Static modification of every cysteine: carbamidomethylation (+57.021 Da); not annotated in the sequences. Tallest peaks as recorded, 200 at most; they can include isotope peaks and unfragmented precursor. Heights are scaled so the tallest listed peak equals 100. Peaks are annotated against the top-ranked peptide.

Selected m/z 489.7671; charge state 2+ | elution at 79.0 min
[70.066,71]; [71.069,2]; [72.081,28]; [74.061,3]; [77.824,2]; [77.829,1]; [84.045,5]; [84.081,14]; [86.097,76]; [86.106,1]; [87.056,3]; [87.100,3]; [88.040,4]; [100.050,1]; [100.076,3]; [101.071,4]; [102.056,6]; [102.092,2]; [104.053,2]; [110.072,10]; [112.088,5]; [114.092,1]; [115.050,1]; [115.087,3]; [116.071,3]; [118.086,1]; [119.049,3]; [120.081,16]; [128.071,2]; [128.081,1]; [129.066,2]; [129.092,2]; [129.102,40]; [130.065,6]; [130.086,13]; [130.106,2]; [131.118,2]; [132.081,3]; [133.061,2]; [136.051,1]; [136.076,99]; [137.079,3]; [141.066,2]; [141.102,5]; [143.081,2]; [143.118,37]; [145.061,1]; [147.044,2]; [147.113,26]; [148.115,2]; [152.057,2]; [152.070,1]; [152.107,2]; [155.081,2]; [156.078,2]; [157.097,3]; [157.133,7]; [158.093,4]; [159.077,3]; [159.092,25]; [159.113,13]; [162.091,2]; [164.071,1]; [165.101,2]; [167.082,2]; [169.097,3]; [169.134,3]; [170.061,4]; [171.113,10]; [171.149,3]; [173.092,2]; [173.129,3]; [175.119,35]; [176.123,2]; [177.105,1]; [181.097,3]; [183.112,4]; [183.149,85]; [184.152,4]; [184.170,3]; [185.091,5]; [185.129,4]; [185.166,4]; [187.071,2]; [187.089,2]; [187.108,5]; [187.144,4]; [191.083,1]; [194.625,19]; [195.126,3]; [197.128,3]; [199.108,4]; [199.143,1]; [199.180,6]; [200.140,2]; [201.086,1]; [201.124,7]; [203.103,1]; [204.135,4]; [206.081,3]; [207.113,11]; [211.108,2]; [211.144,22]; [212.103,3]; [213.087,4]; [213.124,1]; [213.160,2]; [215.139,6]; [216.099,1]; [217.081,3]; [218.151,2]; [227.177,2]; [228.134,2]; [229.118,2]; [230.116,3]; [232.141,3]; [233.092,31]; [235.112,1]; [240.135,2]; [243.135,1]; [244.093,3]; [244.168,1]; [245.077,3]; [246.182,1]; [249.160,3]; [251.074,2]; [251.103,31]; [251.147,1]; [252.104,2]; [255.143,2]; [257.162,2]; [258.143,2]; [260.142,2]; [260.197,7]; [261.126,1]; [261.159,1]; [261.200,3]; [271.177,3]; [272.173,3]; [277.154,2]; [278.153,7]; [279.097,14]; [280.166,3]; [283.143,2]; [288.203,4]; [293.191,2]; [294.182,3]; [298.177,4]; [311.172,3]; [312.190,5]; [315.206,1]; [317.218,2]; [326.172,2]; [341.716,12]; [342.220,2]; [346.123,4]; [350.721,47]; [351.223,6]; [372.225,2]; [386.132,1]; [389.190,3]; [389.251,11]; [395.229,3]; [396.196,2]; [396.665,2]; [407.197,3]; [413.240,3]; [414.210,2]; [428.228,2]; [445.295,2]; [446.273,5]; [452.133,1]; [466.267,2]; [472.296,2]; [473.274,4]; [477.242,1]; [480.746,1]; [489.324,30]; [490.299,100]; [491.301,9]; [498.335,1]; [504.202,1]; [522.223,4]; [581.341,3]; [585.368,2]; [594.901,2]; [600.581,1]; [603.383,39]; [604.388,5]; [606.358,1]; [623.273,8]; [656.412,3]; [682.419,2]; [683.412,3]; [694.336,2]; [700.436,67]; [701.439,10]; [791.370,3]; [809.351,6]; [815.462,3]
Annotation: y1 +R (175.119) | y2 +L (288.203) | y3 +T (389.251) | y5 +IT (603.383) | y6 +P (700.436) | y6²⁺ (350.721) | y7 +D (815.462) | b2 +YD (279.097) | y1-NH3 (158.093) | y2-NH3 (271.177) | y3-NH3 (372.225) | y4-NH3 (473.274) | y5-H2O (585.368) | y5-H2O²⁺ (293.191) | y6-H2O (682.419) | y6-NH3 (683.412) | y6-H2O²⁺ (341.716) | a2 (251.103) | int. PI-CO (183.149) | int. DP-CO (185.091) | int. IT-CO (187.144) | int. IT-H2O (197.128) | int. TT (203.103) | int. PI (211.144) | int. DP (213.087) | int. IT (215.139) | int. PIT-H2O (294.182) | int. PIT (312.190) | int. DPI (326.172) | int. PITT (413.240) | immonium P (70.066) | immonium T (74.061) | immonium L/I (86.097) | immonium D (88.040) | immonium R-NH3 (112.088) | immonium Y (136.076) | immonium P iso1 (71.069) | immonium L/I iso1 (87.100) | immonium Y iso1 (137.079) | y1 iso1 (176.123) | int. PI-CO iso1 (184.152) | a2 iso1 (252.104) | y6-H2O²⁺ iso1 (342.220) | y6²⁺ iso1 (351.223) | y5 iso1 (604.388) | y6 iso1 (701.439)
Peptide: YDPITTLR [near certain]
Modifications: none
Formula: C44H71N11O14
Monoisotopic mass: 977.5182 Da
Precursor error: +1.5 ppm
Bonds covered: 6 of 7
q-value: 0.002
Protein's organism: Caenorhabditis elegans
Observed mass: 977.520 Da

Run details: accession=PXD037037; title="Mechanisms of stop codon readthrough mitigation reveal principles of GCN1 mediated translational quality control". The study covers Caenorhabditis elegans and Homo sapiens. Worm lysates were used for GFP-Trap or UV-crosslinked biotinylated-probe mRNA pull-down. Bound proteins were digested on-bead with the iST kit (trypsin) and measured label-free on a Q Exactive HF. Proteins were subjected to digestion with trypsin. Fragmentation: HCD; instrument: Q Exactive HF.